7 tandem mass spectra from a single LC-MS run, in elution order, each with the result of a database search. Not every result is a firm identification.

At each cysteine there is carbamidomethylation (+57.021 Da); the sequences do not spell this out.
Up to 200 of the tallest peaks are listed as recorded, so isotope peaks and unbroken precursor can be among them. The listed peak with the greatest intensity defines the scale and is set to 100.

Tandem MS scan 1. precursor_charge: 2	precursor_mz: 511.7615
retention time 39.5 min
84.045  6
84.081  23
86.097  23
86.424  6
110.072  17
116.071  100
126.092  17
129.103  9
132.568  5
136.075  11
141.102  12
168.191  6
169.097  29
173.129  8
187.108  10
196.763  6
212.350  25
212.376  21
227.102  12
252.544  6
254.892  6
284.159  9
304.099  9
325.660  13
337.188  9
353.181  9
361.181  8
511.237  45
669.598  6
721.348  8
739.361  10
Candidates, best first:
1. PEPSK[Acetyl]SAPAP	0.75
2. something unlisted	0.25
Observed mass: 1021.508 Da
Assigned peaks: 116.07 = y_1 | 169.10 = y_2-H2O | 126.09 = imm. K(ac)-NH3 | 325.66 = b_6-H2O(2+) | 227.10 = b_2 | 739.36 = b_7 | 187.11 = y_2 | 337.19 = y_4-H2O | 284.16 = y_3 | 361.18 = b_7-H2O(2+) | 721.35 = b_7-H2O | 84.05 = imm. E-H2O

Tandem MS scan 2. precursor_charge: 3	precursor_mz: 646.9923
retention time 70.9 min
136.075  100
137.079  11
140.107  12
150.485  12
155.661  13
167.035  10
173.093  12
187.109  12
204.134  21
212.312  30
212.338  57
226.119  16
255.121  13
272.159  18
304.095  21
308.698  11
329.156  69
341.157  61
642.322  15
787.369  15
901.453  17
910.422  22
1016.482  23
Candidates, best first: unknown
Observed mass: 1937.955 Da

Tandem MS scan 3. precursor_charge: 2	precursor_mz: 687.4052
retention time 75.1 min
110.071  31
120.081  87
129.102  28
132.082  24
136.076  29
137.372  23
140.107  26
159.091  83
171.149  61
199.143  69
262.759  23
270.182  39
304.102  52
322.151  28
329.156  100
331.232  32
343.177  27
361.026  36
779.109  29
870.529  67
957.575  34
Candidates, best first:
1. VVAFSPVTELK[Propionyl]K	0.40
2. something unlisted	0.60
Observed mass: 1372.796 Da
Assigned peaks: 120.08 = imm. F | 199.14 = b_2 | 870.53 = y_7 | 171.15 = a_2 | 270.18 = b_3 | 957.58 = y_8 | 331.23 = y_2 | 129.10 = y_1-H2O

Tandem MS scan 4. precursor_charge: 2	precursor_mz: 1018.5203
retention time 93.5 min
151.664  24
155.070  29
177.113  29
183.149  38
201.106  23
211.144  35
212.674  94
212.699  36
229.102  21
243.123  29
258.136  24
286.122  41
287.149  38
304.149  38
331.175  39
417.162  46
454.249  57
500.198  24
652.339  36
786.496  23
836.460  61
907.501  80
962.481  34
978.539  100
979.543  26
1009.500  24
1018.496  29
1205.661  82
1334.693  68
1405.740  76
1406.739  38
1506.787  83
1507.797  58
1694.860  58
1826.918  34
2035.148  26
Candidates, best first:
1. LPMGMTAENLAAK[Propionyl]YNISR	0.90
Error: +1.5 ppm | Intensity explained: 62% | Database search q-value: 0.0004 | Protein match: 3-ketoacyl-CoA thiolase, mitochondrial (Acaa2, Q8BWT1) | Location: 159-176 | Observed mass: 2035.026 Da
Assigned peaks: 978.54 = y_8 | 1506.79 = y_13 | 1205.66 = y_10 | 907.50 = y_7 | 1405.74 = y_12 | 1334.69 = y_11 | 836.46 = y_6 | 1507.80 = y_13 13C | 1694.86 = y_15 | 417.16 = int PMGM | 286.12 = int PMG | 183.15 = a_2 | 1406.74 = y_12 13C | 652.34 = y_5 | 211.14 = b_2 | 979.54 = y_8 13C | 1009.50 = p-H2O(2+) | 201.11 = int PM-CO | 229.10 = int PM

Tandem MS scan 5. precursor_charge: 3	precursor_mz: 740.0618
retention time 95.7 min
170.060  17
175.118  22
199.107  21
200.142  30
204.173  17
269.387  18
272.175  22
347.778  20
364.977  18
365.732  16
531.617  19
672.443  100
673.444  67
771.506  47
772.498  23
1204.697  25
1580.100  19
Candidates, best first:
1. TPNPANQYQFDK[Acetyl]VGILTLR as its M+1 isotope	0.60
2. something unlisted	0.40
Observed mass: 2217.164 Da (M+1 peak)
Assigned peaks: 672.44 = y_6 | 673.44 = y_6 13C | 771.51 = y_7 | 175.12 = y_1 | 199.11 = b_2

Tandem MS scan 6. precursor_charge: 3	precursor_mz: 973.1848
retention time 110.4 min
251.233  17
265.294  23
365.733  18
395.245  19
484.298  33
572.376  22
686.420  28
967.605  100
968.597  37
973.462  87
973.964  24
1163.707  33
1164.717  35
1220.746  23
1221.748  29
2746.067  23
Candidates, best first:
1. VVGYFVSGCDPTIMGIGPVPAINGALK[Propionyl]K as its M+1 isotope	0.35
2. something unlisted	0.65
Observed mass: 2916.533 Da (M+1 peak)
Assigned peaks: 967.61 = y_9 | 1164.72 = y_11 13C | 1163.71 = y_11 | 484.30 = y_9(2+) | 1221.75 = y_12 13C | 686.42 = y_6 | 1220.75 = y_12 | 572.38 = y_5

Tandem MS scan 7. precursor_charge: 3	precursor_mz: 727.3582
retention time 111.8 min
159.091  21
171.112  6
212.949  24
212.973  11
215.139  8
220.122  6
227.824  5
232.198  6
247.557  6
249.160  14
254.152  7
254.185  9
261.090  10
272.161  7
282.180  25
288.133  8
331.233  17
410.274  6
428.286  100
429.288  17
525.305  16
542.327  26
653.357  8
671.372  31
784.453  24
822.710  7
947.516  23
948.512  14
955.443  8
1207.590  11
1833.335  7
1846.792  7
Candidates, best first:
1. GITWGEDTLMEYLENPK[Propionyl]K	0.90
Error: +0.9 ppm | Intensity explained: 81% | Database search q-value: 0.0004 | Protein match: Cytochrome c, somatic (Cycs, P62897) | Location: 57-74 | Observed mass: 2179.053 Da
Assigned peaks: 428.29 = y_3 | 671.37 = y_5 | 542.33 = y_4 | 282.18 = int PK[Propionyl] | 784.45 = y_6 | 947.52 = y_7 | 159.09 = imm. W | 331.23 = y_2 | 429.29 = y_3 13C | 525.31 = y_4-NH3 | 948.51 = y_7 13C | 1207.59 = y_9 | 261.09 = int ME | 254.19 = int PK[Propionyl]-CO | 955.44 = b_9-H2O | 215.14 = int IT | 653.36 = y_5-H2O | 288.13 = int TW | 272.16 = b_3 | 254.15 = b_3-H2O | 171.11 = b_2 | 410.27 = y_3-H2O

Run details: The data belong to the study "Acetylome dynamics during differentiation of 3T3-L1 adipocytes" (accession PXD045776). Sample: Mus musculus. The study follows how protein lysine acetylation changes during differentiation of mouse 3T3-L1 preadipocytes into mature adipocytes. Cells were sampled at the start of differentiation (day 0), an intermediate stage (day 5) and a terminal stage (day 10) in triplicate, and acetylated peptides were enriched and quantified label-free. Digestion: trypsin. Spectra were acquired on Q Exactive HF.